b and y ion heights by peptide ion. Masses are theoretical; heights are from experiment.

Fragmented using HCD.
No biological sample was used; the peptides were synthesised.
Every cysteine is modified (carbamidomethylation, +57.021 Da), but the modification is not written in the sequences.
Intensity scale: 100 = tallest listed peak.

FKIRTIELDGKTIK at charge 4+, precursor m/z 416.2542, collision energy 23
147.11|11 [y1],
273.68|89 [y5^2],
331.20|22 [y6^2],
387.74|11 [y7^2],
444.77|22 [b7^2],
462.95|100 [y12^3],
505.65|44 [y13^3],
558.82|56 [b9^2],
559.33|33 [y10^2],
661.39|11 [y6]

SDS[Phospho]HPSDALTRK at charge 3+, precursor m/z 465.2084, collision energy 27
147.11|43 [y1],
202.63|8 [y3^2],
203.07|16 [b2],
259.18|16 [y4^2],
294.70|65 [y5^2],
352.21|7 [y6^2],
395.72|6 [y7^2],
403.62|21 [b7^2],
404.26|100 [y3],
444.25|92 [y8^2],
507.12|8 [b4],
512.78|14 [y9^2],
517.35|53 [y4],
588.38|21 [y5],
596.28|52 [y10^2],
703.41|17 [y6],
790.44|7 [y7],
806.24|27 [b7],
877.27|25 [b8],
887.49|17 [y8]

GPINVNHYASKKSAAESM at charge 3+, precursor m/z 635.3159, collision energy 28
150.06|29 [y1],
155.08|38 [b2],
237.09|41 [y2],
268.17|14 [b3],
382.21|6 [b4],
481.28|6 [b5],
505.25|4 [y10^2],
712.34|33 [y13^2],
732.38|7 [b7],
761.87|21 [y14^2],
769.91|9 [b15^2],
818.89|100 [y15^2],
834.43|42 [b16^2],
875.43|48 [y16^2],
877.94|26 [b17^2],
1009.50|4 [y10]

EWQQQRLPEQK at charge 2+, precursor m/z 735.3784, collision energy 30
147.11|28 [y1],
275.17|38 [y2],
316.13|15 [b2],
404.21|3 [y3],
444.19|11 [b3],
501.27|100 [y4],
513.79|3 [y8^2],
577.82|34 [y9^2],
614.35|20 [y5],
662.33|6 [b10^2],
670.86|37 [y10^2],
700.30|4 [b5],
770.45|34 [y6],
856.41|47 [b6],
898.51|36 [y7],
969.49|77 [b7],
1026.57|59 [y8],
1066.54|10 [b8],
1154.63|39 [y9],
1195.59|72 [b9],
1323.64|24 [b10]

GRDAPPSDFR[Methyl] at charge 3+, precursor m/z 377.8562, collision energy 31
165.08|1 [b3^2],
189.13|11 [y1],
200.60|1 [b4^2],
214.13|2 [b2],
249.13|28 [b5^2],
297.65|2 [b6^2],
318.16|2 [y5^2],
329.16|41 [b3],
336.20|81 [y2],
400.19|100 [b4],
451.23|8 [y3],
497.25|9 [b5],
538.26|16 [y4],
635.31|25 [y5]